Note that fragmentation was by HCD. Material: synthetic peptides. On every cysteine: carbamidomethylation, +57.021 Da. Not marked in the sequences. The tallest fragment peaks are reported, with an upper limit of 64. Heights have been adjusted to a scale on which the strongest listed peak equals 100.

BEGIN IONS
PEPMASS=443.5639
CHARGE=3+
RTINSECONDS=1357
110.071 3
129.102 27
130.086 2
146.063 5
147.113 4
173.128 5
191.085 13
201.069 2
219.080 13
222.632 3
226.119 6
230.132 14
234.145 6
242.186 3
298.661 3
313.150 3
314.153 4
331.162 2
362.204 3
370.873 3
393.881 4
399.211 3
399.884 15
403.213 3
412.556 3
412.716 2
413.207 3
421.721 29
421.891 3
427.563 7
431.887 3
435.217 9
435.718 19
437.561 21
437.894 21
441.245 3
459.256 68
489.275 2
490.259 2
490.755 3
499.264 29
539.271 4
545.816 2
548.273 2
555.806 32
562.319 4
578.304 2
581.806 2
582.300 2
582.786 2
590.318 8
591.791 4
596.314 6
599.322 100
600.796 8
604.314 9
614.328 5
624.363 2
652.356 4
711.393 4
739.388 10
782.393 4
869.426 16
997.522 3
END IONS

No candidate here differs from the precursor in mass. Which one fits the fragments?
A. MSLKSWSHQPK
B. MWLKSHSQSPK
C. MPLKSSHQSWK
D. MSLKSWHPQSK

(D)

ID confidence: almost certain, 99%
Marked peaks:
mz,ion
110.071,imm. H
129.102,y1-H2O
130.086,y1-NH3
147.113,y1
191.085,a2
201.069,b2-H2O
219.080,b2
226.119,internal PQ
230.132,y4 2+
234.145,y2
242.186,internal LK
298.661,y5 2+
313.150,internal PQS
314.153,b3-H2O
362.204,y3
370.873,y9 3+
399.884,y10 3+
435.217,y7 2+
435.718,b7 2+
437.561,precursor-H2O 3+
437.894,precursor-NH3 3+
441.245,y4-H2O
459.256,y4
490.259,y8-H2O 2+
490.755,y8-NH3 2+
499.264,y8 2+
539.271,b9-H2O 2+
548.273,b9 2+
555.806,y9 2+
578.304,y5-H2O
582.786,b10-H2O 2+
590.318,y10-H2O 2+
591.791,b10 2+
596.314,y5
599.322,y10 2+
782.393,y6
869.426,y7
997.522,y8